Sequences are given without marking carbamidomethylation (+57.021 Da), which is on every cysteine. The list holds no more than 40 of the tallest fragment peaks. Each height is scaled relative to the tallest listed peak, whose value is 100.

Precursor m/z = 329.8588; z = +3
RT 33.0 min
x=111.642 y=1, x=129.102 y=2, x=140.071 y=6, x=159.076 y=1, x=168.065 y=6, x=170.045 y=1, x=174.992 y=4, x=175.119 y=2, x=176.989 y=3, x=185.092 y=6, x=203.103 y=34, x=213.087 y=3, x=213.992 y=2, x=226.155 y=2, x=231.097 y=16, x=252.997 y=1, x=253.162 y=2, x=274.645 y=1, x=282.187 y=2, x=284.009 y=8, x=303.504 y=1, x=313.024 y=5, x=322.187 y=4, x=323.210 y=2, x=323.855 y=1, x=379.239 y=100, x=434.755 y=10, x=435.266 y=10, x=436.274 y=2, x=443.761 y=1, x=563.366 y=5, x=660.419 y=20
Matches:
#1 TEPPKIFR - 0.99
Modifications: none | Molecular formula: C46H74N12O12 | Calculated monoisotopic mass: 986.5549 Da | Matched intensity: 77% | Backbone bonds with an ion: 6 of 7 | Protein: Interleukin-31 receptor subunit alpha (IL31RA, Q8NI17) | Order taken from the database: K5-I6
Peak identities: {"175.119": "y(1)", "322.187": "y(2)", "563.366": "y(4)", "282.187": "y(4)(2+)", "660.419": "y(5)", "379.239": "y(6)(2+)", "253.162": "y(6)(3+)", "443.761": "y(7)(2+)", "231.097": "b(2)", "434.755": "y(7)-18(2+)", "213.087": "b(2)-18", "203.103": "a(2)", "323.855": "prec-18(3+)", "226.155": "int. PK", "323.210": "int. PPK"}

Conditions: Species of origin: Homo sapiens. The proteins had been digested by trypsin. Fragmentation by HCD.